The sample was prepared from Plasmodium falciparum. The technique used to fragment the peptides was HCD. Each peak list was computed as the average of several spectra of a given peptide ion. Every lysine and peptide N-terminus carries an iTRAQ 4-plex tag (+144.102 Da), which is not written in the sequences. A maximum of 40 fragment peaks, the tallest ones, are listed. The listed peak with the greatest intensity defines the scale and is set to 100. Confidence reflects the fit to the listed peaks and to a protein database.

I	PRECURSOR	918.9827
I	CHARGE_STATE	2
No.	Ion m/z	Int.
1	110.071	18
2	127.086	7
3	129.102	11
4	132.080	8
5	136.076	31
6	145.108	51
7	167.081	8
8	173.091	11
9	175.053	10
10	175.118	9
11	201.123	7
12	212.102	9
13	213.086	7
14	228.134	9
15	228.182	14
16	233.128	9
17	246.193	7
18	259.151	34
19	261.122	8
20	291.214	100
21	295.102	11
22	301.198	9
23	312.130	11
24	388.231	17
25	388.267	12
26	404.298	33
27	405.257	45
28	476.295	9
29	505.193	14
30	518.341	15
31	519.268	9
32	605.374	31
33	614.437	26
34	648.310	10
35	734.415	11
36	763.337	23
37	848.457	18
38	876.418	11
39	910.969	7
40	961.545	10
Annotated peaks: y1 +K (291.214); y2 +N (405.257); y3 +I (518.341); y4 +S (605.374); y5 +E (734.415); y6 +N (848.457); y7 +L (961.545); b1 +N (259.151); b3 +PY (519.268); b4 +E (648.310); b5 +D (763.337); b6 +L (876.418); y2-NH3 (388.231); int(SI) (201.123); int(LN) (228.134); int(PY-CO) (233.128); int(PY) (261.122); int(PYED) (505.193); imm Y (136.076); cleaved tag (145.108)
Candidates:
1. NPYEDLLNESINK 0.99
Molecular formula: C75[13C]6H129N19[15N]2O27 | Share of listed intensity explained: 66% | Bond coverage: 11 of 12 | Order not shown by the fragments: P2-Y3